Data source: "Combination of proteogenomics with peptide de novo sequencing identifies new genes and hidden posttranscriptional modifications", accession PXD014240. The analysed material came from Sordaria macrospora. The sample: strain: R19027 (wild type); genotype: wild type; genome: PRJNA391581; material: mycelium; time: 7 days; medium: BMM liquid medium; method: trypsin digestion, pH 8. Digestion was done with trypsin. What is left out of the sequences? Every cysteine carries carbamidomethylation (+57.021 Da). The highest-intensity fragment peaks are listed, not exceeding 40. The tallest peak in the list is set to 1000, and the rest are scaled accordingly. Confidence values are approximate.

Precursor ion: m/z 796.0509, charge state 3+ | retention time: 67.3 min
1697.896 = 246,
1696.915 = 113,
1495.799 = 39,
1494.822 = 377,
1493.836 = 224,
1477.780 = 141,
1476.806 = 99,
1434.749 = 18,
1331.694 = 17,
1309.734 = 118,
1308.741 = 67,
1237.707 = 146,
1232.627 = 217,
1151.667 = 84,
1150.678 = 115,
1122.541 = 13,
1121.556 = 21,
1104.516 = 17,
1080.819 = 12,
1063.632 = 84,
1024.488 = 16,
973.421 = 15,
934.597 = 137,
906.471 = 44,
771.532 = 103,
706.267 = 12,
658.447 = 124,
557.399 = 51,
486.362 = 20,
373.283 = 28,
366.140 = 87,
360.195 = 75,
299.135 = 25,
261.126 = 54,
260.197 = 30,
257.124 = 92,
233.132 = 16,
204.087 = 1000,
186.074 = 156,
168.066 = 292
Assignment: AN(HexNAc2Hex3)ASSEYLTALLIK
Match confidence: fairly high
Modifications: an N-glycan of composition HexNAc2Hex3 on N2
Molecular formula: C101H168N18O47
Calculated monoisotopic mass: 2385.1309 Da
Precursor error: -0.0 ppm
Explained intensity: 64%
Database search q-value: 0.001
Source protein: Alkaline phosphatase (SMACR_01952, A0A8S8ZLL2)
Location: 422-435
Taxon: Sordaria macrospora
Order taken from the database: A1-N2, I13-K14
Interpreted peaks: 204.09 oxonium HexNAc | 168.07 oxonium HexNAc-2H2O | 1493.84 Y0+ | 186.07 oxonium HexNAc-H2O | 1237.71 y11+ | 934.60 y8+ | 658.45 y6+ | 1150.68 y10+ | 1696.92 Y1+ | 771.53 y7+ | 257.12 b3+ | 366.14 oxonium HexHexNAc | 1063.63 y9+ | 1308.74 y12+ | 557.40 y5+ | 260.20 y2+ | 373.28 y3+ | 1121.56 b11+ | 486.36 y4+ | 1104.52 b11-NH3+ | 706.27 b7-NH3+